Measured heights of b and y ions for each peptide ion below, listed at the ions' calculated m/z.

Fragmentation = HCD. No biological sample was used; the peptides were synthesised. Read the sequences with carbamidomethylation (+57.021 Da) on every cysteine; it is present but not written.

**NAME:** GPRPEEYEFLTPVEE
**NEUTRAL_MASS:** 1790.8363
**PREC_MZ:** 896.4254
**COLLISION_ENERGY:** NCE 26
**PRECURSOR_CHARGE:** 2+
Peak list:
277.103   13 (y2)
311.183   2 (b3)
376.171   2 (y3)
473.224   100 (y4)
479.717   1 (b8^2)
553.251   7 (b9^2)
574.272   20 (y5)
609.793   6 (b10^2)
660.317   13 (b11^2)
666.321   2 (b6)
687.356   2 (y6)
708.843   5 (b12^2)
758.378   4 (b13^2)
822.899   3 (b14^2)
829.384   2 (b7)
958.427   8 (b8)
1105.495   9 (b9)
1218.579   20 (b10)
1319.627   66 (b11)
1515.748   6 (b13)
END

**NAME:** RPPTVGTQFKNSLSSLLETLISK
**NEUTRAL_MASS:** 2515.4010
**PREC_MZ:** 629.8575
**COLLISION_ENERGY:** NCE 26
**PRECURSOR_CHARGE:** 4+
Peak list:
147.113   5 (y1)
234.145   21 (y2)
254.161   3 (b2)
345.705   1 (y6^2)
347.229   13 (y3)
355.203   2 (b7^2)
402.247   21 (y7^2)
419.233   4 (b8^2)
438.570   4 (b12^3)
452.262   5 (b4)
458.789   6 (y8^2)
460.313   11 (y4)
476.265   4 (b13^3)
492.767   2 (b9^2)
502.305   2 (y9^2)
505.276   8 (b14^3)
545.821   1 (y10^2)
551.330   9 (b5)
556.814   2 (b10^2)
561.361   36 (y5)
571.981   3 (b16^3)
608.352   6 (b6)
609.676   2 (b17^3)
613.836   2 (b11^2)
657.352   42 (b12^2)
686.372   3 (b19^3)
690.403   100 (y6)
702.901   2 (y13^2)
709.399   5 (b7)
713.894   20 (b13^2)
757.410   17 (b14^2)
787.441   4 (y22^3)
800.926   64 (b15^2)
803.487   88 (y7)
837.458   9 (b8)
857.468   59 (b16^2)
914.010   8 (b17^2)
916.571   9 (y8)
978.531   3 (b18^2)
984.526   11 (b9)
1003.603   8 (y9)
1090.635   10 (y10)
1112.621   1 (b10)
END

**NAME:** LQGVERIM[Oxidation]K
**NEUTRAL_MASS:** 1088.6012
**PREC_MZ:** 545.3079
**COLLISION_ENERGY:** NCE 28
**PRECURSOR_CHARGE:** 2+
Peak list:
147.113   9 (y1)
242.150   35 (b2)
294.148   3 (y2)
299.171   8 (b3)
424.737   6 (y7^2)
472.255   2 (b8^2)
488.766   26 (y8^2)
563.333   5 (y4)
683.383   2 (b6)
692.376   14 (y5)
791.444   6 (y6)
796.468   3 (b7)
848.466   100 (y7)
976.524   6 (y8)
END

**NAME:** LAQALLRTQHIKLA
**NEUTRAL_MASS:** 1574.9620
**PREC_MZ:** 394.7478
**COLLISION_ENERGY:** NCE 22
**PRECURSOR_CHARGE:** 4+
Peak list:
185.128   25 (b2)
203.139   4 (y2)
291.192   1 (y5^2)
313.187   3 (b3)
331.234   6 (y3)
384.224   1 (b4)
398.256   4 (y10^3)
421.935   19 (y11^3)
444.318   4 (y4)
458.617   72 (b12^3)
464.621   39 (y12^3)
483.796   4 (y8^2)
488.300   100 (y13^3)
540.338   16 (y9^2)
596.880   28 (y10^2)
632.398   85 (y11^2)
687.422   3 (b12^2)
696.428   4 (y12^2)
END

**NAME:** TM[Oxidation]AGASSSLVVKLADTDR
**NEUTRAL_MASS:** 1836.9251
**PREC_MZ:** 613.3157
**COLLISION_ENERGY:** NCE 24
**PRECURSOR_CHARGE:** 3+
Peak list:
175.119   3 (y1)
249.090   22 (b2)
320.127   8 (b3)
377.149   1 (b4)
391.194   4 (y3)
409.722   2 (y7^2)
448.186   2 (b5)
459.256   2 (y8^2)
506.221   2 (y4)
608.848   1 (y11^2)
652.364   4 (y12^2)
690.342   5 (y6)
695.880   13 (y13^2)
724.377   5 (b15^2)
731.399   6 (y14^2)
759.910   35 (y15^2)
795.428   100 (y16^2)
818.437   4 (y7)
868.946   2 (y17^2)
917.505   3 (y8)
1016.573   1 (y9)
END

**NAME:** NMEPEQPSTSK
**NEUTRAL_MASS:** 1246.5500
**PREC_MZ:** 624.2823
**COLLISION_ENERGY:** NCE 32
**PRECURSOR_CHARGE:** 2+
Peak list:
147.113   2 (y1)
234.145   3 (y2)
246.091   51 (b2)
335.193   3 (y3)
375.133   36 (b3)
422.225   2 (y4)
437.219   19 (y8^2)
519.277   55 (y5)
647.336   6 (y6)
776.378   5 (y7)
873.431   100 (y8)
1002.474   18 (y9)
END

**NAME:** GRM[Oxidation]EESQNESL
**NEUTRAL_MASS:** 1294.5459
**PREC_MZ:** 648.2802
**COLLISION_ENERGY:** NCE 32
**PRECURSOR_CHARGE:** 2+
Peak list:
132.102   40 (y1)
214.130   6 (b2)
219.134   100 (y2)
353.645   10 (b6^2)
361.165   7 (b3)
417.674   9 (b7^2)
462.219   9 (y4)
474.696   37 (b8^2)
490.208   22 (b4)
539.217   62 (b9^2)
582.733   5 (b10^2)
619.250   66 (b5)
706.282   39 (b6)
806.353   15 (y7)
834.341   99 (b7)
948.384   61 (b8)
1077.427   69 (b9)
1164.459   9 (b10)
END

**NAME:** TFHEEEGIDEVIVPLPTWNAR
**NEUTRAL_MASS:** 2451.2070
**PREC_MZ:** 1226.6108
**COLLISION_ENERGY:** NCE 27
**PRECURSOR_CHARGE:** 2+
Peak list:
175.119   3 (y1)
360.199   2 (y3)
386.182   9 (b3)
515.225   8 (b4)
546.278   2 (y4)
644.267   7 (b5)
744.379   24 (y6)
773.310   12 (b6)
830.332   7 (b7)
857.463   4 (y7)
943.416   17 (b8)
954.516   100 (y8)
1053.584   37 (y9)
1058.443   10 (b9)
1102.553   18 (y19^2)
1166.668   18 (y10)
1187.485   12 (b10)
1286.554   20 (b11)
1394.779   6 (y12)
1399.638   27 (b12)
1498.706   49 (b13)
1509.806   13 (y13)
1622.890   2 (y14)
1679.911   7 (y15)
1708.843   6 (b15)
1937.997   2 (y17)
END